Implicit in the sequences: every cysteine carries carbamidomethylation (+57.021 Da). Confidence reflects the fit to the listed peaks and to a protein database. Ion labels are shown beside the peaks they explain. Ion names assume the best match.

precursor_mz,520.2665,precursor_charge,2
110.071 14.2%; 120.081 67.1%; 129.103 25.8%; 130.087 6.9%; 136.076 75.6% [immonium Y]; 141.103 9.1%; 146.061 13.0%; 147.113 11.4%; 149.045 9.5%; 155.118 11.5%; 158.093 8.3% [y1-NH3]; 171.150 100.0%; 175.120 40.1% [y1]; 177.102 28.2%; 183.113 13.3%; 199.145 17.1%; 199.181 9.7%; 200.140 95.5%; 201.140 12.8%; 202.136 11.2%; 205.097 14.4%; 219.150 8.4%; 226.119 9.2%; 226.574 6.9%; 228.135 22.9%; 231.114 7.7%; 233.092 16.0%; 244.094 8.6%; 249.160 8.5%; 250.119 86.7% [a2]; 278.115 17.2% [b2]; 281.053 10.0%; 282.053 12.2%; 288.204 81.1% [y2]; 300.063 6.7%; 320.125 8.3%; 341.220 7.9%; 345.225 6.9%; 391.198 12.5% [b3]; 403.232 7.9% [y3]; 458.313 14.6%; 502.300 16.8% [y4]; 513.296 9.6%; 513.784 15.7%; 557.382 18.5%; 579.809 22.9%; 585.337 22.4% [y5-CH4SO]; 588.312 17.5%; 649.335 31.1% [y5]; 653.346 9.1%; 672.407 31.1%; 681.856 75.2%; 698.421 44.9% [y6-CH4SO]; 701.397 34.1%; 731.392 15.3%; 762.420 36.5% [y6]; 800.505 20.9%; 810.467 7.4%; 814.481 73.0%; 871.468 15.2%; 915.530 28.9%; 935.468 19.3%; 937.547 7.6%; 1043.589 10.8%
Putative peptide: NYLM[Oxidation]VDIR
Estimated confidence: secure
Mods: oxidation on M4 | Elemental formula: C45H74N12O14S | Calculated mass: 1038.5168 Da | Error: +1.6 ppm | Matched intensity: 31% | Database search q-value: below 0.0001
Probably mixed in: VVGFDQDKDVAVLR/3 at m/z 520.95, with 199.145 = b2, 458.313 = y4, 557.382 = y5, 672.407 = y6, 800.505 = y7, 915.530 = y8, 1043.589 = y9

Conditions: Biological source: Arabidopsis thaliana. The sample: strain: Col-0; genotype: wild type; treatment: 15N metabolic labelling. Digestion was done with trypsin. Instrument and fragmentation method: Orbitrap Exploris 240, HCD.